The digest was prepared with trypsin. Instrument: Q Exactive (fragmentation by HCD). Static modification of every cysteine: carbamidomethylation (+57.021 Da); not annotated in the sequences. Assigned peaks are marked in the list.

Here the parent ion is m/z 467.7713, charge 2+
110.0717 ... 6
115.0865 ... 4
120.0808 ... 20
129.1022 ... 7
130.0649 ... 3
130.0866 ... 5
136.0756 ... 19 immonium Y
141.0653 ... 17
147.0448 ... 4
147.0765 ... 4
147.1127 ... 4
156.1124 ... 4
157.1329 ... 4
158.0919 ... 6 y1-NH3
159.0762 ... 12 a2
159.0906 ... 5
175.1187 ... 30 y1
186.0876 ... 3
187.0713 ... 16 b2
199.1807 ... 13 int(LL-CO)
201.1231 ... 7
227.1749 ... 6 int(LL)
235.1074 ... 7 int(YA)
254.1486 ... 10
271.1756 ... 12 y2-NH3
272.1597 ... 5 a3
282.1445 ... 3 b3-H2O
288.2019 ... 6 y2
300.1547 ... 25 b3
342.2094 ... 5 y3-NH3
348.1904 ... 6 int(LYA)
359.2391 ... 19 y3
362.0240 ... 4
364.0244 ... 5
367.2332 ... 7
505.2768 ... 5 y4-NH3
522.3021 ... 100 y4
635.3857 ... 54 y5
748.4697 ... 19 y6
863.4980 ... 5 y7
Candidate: ADLLYAIR - 99%
Elemental formula: C43H71N11O12
Intensity explained: 75%
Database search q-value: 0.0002